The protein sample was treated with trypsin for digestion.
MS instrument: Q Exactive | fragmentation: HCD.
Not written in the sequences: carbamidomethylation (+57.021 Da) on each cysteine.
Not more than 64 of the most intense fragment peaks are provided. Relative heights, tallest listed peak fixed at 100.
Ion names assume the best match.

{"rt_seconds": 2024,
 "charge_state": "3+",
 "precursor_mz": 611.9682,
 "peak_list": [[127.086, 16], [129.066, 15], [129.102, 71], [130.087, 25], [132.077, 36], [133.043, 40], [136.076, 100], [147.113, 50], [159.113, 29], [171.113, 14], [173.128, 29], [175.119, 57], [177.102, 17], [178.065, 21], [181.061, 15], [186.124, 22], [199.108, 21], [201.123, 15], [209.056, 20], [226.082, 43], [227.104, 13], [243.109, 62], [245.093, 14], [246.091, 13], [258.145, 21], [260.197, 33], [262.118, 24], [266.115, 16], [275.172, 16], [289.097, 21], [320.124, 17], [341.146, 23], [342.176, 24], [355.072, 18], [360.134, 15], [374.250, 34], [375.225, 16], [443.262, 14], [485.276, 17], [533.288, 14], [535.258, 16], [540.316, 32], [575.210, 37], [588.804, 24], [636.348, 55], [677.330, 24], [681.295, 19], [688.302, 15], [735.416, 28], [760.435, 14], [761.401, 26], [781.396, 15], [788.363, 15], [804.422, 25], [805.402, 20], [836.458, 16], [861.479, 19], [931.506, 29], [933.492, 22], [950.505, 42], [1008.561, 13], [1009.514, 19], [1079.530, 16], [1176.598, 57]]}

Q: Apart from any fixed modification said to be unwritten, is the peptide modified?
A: No modifications to list.

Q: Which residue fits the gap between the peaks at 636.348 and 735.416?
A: They sit 99.068 apart, and that matches valine (V) (residue mass 99.068).

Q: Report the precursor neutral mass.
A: The m/z less the proton mass (1.00728), all multiplied by 3, is 1832.883 Da.

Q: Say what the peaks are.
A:
175.119 y1
374.250 y3
636.348 y5
735.416 y6
836.458 y7
950.505 y8
1176.598 y10
588.804 y10 2+
243.109 b2
342.176 b3
226.082 b2-NH3
341.146 int(NPE)

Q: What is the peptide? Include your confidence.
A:
  NQVAMNPENTVFDAKR (99%)

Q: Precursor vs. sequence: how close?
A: Taking 611.9686 as the calculated m/z, the error equals -0.6 ppm.